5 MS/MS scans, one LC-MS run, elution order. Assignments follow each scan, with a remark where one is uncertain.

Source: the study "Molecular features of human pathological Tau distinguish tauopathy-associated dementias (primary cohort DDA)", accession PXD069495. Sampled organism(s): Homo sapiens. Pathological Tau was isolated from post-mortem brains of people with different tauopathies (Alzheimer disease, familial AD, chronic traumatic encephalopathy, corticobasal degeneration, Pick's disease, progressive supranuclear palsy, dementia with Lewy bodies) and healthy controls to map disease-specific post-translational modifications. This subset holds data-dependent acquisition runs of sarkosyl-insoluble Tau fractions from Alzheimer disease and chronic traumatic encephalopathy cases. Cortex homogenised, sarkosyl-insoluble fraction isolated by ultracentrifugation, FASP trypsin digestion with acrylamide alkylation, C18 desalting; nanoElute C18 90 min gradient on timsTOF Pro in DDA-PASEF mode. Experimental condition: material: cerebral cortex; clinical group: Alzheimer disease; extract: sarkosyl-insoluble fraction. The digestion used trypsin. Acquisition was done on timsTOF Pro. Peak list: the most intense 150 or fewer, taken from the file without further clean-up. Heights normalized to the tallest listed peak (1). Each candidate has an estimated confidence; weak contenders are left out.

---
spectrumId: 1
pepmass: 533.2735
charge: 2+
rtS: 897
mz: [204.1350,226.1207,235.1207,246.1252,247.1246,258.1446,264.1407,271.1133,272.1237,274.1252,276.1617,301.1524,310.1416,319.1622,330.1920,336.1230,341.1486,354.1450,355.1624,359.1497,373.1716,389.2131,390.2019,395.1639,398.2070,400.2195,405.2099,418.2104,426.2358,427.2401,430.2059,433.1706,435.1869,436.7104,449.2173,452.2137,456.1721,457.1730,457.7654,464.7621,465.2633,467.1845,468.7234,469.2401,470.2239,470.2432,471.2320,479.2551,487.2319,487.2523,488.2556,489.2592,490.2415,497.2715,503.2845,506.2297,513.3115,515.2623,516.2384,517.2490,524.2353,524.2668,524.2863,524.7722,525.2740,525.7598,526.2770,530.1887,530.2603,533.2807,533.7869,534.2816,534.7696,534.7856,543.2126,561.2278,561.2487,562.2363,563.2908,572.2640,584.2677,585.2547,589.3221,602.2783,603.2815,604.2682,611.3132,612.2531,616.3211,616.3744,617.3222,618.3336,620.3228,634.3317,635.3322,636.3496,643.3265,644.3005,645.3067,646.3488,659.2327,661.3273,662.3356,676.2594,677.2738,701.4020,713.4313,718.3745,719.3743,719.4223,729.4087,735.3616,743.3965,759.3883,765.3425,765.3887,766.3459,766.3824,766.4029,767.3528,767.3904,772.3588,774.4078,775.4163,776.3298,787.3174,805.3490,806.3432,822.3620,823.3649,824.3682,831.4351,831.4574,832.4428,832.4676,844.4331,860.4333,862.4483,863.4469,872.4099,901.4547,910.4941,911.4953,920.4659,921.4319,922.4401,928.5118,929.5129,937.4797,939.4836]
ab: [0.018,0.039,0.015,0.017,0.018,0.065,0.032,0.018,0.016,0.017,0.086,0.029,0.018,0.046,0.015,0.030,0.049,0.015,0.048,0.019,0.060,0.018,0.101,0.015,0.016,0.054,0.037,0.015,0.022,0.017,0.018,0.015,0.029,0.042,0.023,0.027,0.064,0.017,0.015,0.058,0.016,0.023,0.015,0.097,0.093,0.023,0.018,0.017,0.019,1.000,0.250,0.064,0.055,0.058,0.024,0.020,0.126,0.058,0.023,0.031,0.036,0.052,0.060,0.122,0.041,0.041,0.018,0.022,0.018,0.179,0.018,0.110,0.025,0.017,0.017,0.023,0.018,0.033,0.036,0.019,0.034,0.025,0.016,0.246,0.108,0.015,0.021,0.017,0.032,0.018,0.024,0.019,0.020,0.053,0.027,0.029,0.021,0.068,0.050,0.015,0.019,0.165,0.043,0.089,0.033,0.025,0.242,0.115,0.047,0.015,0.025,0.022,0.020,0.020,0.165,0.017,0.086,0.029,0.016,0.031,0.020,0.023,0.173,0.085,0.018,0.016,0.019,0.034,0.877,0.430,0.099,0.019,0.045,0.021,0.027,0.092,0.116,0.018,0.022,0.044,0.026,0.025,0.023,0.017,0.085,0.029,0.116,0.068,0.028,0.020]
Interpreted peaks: 276.16: y2 | 774.41: y6 | 937.48: y7 | 469.24: y7²⁺ | 405.21: b3 | 661.33: b5 | 515.26: b4-H2O | 516.24: b4-NH3 | 643.33: b5-H2O | 644.30: b5-NH3 | 772.36: b6-H2O | 524.27: precursor-H2O²⁺ | 645.31: b5-NH3 M+1 | 662.34: b5 M+1 | 775.42: y6 M+1
Peptide candidates:
  QYLQQETR: 70%
  anything else: 30%

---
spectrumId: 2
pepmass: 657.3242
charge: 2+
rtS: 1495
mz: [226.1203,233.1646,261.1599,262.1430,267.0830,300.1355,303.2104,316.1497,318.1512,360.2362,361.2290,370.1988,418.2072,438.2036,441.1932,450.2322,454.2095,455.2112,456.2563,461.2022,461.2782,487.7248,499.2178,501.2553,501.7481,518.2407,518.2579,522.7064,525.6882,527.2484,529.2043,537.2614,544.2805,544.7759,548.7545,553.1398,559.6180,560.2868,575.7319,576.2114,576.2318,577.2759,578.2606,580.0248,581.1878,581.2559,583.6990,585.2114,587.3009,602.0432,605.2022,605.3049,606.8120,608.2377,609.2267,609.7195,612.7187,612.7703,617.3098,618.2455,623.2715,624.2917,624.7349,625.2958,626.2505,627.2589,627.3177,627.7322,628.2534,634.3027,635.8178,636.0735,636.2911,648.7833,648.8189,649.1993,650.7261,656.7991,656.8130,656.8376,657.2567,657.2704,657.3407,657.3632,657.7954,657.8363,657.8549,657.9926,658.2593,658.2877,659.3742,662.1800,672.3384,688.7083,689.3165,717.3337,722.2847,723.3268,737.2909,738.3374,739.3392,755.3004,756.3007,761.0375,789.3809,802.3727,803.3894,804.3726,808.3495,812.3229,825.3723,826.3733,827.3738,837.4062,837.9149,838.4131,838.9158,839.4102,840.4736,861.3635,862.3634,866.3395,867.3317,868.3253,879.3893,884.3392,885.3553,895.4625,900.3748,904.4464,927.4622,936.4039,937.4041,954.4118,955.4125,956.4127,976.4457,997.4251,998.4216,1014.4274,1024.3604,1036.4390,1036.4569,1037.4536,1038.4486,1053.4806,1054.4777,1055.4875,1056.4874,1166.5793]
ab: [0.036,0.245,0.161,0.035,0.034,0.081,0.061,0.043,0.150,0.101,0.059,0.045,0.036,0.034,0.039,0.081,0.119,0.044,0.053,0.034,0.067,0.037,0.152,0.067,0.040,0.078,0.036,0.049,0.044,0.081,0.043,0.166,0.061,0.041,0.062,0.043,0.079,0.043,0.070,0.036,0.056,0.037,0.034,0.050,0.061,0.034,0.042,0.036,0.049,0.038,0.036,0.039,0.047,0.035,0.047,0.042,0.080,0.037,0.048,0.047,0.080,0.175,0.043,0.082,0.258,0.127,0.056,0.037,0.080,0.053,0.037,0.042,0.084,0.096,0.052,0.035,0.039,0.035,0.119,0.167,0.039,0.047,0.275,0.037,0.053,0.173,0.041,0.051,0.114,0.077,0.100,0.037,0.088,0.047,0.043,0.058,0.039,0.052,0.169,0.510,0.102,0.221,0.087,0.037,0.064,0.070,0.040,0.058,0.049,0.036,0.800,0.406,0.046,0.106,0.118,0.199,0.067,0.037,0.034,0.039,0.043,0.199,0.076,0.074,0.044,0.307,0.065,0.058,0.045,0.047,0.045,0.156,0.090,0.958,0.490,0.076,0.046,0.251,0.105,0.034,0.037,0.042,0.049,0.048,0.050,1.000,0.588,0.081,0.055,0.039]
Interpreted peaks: 450.23: y4 | 537.26: y5 | 624.29: y6 | 738.34: y7 | 825.37: y8 | 954.41: y9 | 1053.48: y10 | 527.25: y10²⁺ | 1166.58: y11 | 261.16: b2 | 808.35: y8-NH3 | 936.40: y9-H2O | 1036.46: y10-NH3 | 518.24: y10-H2O²⁺ | 672.34: b6-H2O | 233.16: a2 | 648.82: precursor-NH3²⁺ | 316.15: internal VES | 625.30: y6 M+1 | 739.34: y7 M+1 | 826.37: y8 M+1 | 827.37: y8 M+2 | 937.40: y9-H2O M+1 | 955.41: y9 M+1 | 956.41: y9 M+2 | 1037.45: y10-NH3 M+1 | 1038.45: y10-NH3 M+2 | 1054.48: y10 M+1 | 1055.49: y10 M+2 | 1056.49: y10 M+3
Peptide candidates:
  FIVESNSSSSTR: 99%

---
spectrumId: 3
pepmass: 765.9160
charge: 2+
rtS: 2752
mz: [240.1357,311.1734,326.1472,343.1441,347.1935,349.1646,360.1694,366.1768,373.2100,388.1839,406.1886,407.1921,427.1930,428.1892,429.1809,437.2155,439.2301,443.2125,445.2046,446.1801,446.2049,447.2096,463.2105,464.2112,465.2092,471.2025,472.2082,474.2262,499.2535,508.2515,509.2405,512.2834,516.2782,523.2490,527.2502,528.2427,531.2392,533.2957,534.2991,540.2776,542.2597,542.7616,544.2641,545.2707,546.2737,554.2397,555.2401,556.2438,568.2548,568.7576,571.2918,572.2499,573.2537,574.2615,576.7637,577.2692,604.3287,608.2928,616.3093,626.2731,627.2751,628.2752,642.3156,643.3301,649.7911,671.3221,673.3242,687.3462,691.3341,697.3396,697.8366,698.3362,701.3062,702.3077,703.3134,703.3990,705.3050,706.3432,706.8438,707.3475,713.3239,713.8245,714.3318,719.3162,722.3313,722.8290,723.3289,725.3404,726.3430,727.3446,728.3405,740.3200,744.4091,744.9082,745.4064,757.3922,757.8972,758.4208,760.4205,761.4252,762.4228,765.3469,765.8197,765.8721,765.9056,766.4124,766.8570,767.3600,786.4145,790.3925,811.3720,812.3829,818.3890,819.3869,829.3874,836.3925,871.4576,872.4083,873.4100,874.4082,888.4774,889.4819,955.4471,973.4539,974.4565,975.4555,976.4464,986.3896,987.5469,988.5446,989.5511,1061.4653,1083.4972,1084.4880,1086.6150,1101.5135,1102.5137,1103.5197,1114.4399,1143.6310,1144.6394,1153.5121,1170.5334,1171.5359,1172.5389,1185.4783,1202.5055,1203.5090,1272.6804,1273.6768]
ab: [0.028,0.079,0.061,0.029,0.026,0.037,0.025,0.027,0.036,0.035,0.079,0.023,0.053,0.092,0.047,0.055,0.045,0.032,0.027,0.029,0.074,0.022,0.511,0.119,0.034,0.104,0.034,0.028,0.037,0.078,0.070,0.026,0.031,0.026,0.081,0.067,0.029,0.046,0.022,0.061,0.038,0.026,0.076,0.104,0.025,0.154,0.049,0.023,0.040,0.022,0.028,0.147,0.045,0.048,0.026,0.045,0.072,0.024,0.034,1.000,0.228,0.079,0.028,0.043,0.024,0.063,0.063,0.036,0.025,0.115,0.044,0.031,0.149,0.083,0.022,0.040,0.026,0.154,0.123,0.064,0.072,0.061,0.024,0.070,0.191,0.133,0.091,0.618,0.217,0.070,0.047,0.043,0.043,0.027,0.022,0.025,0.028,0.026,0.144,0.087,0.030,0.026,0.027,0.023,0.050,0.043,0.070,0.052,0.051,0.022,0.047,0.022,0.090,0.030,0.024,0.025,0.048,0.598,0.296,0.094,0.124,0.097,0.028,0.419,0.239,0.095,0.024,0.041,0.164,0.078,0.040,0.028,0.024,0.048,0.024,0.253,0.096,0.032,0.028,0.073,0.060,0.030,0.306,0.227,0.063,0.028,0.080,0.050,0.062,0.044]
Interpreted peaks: 347.19: y3 | 533.30: y5 | 604.33: y6 | 703.40: y7 | 760.42: y8 | 888.48: y9 | 987.55: y10 | 1086.62: y11 | 1143.63: y12 | 1272.68: y13 | 388.18: b3 | 445.20: b4 | 871.46: y9-NH3 | 427.19: b4-H2O | 527.25: b5-NH3 | 757.39: precursor-NH3²⁺ | 765.91: precursor²⁺ | 534.30: y5 M+1 | 757.90: precursor-NH3²⁺ M+1 | 761.43: y8 M+1 | 762.42: y8 M+2 | 766.41: precursor²⁺ M+1 | 889.48: y9 M+1 | 988.54: y10 M+1 | 989.55: y10 M+2 | 1144.64: y12 M+1 | 1273.68: y13 M+1
Peptide candidates:
  TR[+0.9840]EGVVQGVASVAEK: 40%
  anything else: 60%

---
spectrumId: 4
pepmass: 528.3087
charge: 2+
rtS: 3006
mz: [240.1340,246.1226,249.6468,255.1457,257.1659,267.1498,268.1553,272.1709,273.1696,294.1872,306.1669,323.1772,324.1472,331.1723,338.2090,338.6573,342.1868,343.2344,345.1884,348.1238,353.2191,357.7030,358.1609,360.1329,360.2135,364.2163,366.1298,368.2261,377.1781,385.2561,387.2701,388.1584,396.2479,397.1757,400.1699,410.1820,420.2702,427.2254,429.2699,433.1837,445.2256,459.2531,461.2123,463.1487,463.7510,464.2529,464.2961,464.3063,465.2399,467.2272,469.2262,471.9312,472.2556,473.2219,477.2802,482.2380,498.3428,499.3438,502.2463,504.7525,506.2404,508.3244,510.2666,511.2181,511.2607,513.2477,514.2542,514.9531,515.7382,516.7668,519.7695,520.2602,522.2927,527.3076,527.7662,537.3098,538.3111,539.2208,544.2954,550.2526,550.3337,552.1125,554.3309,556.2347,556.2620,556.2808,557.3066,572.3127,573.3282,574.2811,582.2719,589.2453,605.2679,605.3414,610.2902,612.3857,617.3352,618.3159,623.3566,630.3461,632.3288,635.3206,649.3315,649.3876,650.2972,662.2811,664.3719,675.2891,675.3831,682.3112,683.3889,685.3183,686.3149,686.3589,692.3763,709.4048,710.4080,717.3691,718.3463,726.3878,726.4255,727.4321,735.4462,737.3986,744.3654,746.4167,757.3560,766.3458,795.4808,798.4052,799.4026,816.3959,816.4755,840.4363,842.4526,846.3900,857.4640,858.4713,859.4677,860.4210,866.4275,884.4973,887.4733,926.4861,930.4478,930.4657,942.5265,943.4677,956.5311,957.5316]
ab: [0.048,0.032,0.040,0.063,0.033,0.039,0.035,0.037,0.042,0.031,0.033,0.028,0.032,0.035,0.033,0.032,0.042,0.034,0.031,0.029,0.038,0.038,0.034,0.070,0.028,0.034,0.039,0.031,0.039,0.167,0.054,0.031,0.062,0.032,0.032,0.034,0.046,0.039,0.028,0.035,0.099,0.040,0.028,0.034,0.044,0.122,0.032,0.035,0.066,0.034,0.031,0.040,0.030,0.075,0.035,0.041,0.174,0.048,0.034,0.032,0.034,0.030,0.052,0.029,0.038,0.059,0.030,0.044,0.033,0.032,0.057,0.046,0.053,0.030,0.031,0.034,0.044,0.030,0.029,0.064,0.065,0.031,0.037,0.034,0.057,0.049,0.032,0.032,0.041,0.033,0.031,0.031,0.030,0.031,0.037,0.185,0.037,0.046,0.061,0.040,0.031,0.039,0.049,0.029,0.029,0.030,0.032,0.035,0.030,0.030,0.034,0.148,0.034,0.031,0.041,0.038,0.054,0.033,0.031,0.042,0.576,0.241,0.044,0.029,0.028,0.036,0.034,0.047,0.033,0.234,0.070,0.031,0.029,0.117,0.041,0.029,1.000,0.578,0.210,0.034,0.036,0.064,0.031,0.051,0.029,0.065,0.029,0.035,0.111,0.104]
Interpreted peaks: 272.17: y2 | 385.26: y3 | 498.34: y4 | 612.39: y5 | 726.43: y6 | 857.46: y7 | 956.53: y8 | 255.15: y2-NH3 | 368.23: y3-NH3 | 709.40: y6-NH3 | 840.44: y7-NH3 | 360.13: internal MNN | 499.34: y4 M+1 | 727.43: y6 M+1 | 858.47: y7 M+1 | 859.47: y7 M+2 | 957.53: y8 M+1
Peptide candidates:
  VVMNNILPR: 85%
  VVMNNLLPR: 15%
I/L variants: identical fragment masses.

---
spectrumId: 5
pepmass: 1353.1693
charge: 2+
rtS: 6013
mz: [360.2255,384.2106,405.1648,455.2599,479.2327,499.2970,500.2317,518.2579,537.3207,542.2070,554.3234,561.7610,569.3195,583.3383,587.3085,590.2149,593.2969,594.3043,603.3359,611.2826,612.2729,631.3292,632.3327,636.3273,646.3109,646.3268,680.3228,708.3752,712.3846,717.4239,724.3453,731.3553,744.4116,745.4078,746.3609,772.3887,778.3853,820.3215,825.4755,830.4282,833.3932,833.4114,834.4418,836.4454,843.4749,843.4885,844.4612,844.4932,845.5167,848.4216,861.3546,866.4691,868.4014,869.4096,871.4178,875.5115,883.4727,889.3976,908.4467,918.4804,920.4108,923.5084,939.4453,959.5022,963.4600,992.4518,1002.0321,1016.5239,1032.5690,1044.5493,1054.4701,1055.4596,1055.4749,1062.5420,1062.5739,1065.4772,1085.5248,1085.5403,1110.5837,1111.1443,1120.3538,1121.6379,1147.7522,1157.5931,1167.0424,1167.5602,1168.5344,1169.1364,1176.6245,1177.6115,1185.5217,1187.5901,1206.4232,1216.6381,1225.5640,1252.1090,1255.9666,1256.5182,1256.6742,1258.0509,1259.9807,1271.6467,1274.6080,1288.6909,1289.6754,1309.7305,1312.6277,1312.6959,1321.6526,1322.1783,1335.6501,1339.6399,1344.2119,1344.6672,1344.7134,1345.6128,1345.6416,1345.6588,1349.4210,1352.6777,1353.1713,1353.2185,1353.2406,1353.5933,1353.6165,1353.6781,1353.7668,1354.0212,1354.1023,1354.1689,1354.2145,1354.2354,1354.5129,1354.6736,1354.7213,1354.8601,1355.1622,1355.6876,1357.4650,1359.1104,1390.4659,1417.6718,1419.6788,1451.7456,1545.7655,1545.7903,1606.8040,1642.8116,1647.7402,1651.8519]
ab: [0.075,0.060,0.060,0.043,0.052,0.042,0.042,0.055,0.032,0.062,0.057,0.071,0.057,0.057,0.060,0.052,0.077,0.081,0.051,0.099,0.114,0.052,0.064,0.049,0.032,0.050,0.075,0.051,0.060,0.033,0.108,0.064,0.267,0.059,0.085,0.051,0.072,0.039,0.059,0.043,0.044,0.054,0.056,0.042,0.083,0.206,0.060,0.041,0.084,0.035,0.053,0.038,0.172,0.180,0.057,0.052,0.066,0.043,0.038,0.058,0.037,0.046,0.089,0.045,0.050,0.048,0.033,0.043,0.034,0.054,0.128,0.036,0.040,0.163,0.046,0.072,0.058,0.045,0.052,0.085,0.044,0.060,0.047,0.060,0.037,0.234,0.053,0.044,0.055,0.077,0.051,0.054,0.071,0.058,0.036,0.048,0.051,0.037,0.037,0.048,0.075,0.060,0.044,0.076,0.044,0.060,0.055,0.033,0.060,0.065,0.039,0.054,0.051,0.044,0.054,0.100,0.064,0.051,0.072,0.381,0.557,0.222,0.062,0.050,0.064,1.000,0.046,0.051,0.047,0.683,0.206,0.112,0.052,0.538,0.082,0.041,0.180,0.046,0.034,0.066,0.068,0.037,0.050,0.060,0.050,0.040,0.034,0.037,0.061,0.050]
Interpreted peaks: 611.28: y5 | 724.35: y6 | 868.40: y8 | 939.45: y9 | 1054.47: y10 | 1167.56: y11 | 1417.67: y13 | 1252.11: y23²⁺ | 405.16: b4 | 631.33: b6 | 744.41: b7 | 843.49: b8 | 1288.69: b12 | 1451.75: b13 | 1651.85: b15 | 1085.54: y20-H2O²⁺ | 500.23: b5-H2O | 825.48: b8-H2O | 1157.59: b11-H2O | 1271.65: b12-NH3 | 603.34: a6 | 1344.67: precursor-NH3²⁺ | 1353.17: precursor²⁺ | 844.49: b8 M+1 | 869.41: y8 M+1 | 1055.47: y10 M+1
Peptide candidates:
  TTSDLLLVMSNLYSLN[+0.9840]AGSLTM[+15.9949]SEK: 70%
  anything else: 30%